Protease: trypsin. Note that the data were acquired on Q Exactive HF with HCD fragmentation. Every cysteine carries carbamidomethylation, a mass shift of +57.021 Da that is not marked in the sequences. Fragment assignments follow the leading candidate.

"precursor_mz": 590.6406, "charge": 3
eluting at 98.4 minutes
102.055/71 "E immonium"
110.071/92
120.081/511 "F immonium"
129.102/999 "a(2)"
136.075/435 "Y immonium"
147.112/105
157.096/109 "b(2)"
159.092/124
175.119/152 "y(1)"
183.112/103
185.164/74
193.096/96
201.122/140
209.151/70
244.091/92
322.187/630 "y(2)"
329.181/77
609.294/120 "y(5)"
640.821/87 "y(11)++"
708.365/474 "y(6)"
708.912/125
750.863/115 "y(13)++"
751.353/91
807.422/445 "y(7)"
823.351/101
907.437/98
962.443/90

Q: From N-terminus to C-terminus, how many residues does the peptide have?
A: Its length is 16 residues.

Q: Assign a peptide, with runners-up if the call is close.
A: GVLGYTEDKVVATDFR - 0.99

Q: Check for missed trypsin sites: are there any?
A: 1; cleavage was missed after K9.

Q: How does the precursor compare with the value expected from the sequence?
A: m/z (calc) = 590.6405; error = +0.2 ppm.